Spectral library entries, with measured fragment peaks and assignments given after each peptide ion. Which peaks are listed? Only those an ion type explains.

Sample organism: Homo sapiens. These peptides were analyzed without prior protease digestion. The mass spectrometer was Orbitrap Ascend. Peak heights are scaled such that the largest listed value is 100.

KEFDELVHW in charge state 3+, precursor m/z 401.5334
110.071 56 imm(H)
120.081 56 imm(F)
159.092 11 imm(W)
240.135 33 b2-H2O
258.145 15 b2
324.146 20 y2-H2O
342.156 100 y2
350.219 30 int. LVH
405.214 19 b3
441.224 80 y3
502.229 15 b4-H2O
520.239 58 b4
554.310 21 y4
631.276 24 b5-H2O
649.285 30 b5
Est. probability: 0.99

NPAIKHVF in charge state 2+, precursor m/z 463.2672
110.071 8 imm(H)
120.081 33 imm(F)
184.108 6 a2
195.076 14 b2-NH3
212.103 11 b2
265.154 14 y2
266.113 5 b3-NH3
322.679 7 b6-NH3²⁺
357.717 6 y6²⁺
379.197 5 b4-NH3
396.225 6 b4
402.216 23 y3
454.260 5 p-H2O²⁺
454.752 14 p-NH3²⁺
478.312 5 int. IKHV
530.311 6 y4
643.366 21 b6-H2O
646.402 18 int. PAIKHV
714.431 23 y6
732.451 7 a7
760.446 8 b7
811.483 100 y7
Est. probability: 0.99

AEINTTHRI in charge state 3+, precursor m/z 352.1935
110.071 6 imm(H)
173.092 37 a2
188.103 3 int. NT-CO
198.088 3 int. NT-H2O
200.139 3 int. IN-CO
201.087 8 b2
213.135 4 y3²⁺
216.098 4 int. NT
228.134 6 int. IN
239.114 2 int. TH
254.653 3 y4-H2O²⁺
288.203 8 y2
294.167 3 int. HR
362.200 7 y6-H2O²⁺
408.235 3 y3-NH3
419.234 4 y7-NH3²⁺
425.262 31 y3
483.265 3 y8-H2O²⁺
526.310 35 y4
627.357 44 y5
723.391 7 y6-H2O
724.375 30 y6-NH3
741.401 100 y6
854.484 9 y7
Est. probability: 0.99

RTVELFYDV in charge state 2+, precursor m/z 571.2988
120.081 50 imm(F)
136.076 80 imm(Y)
233.113 28 y2
486.265 25 b4
599.351 26 b5
718.423 14 a6
746.418 100 b6
881.490 19 a7
909.483 59 b7
1024.512 63 b8
Est. probability: 0.99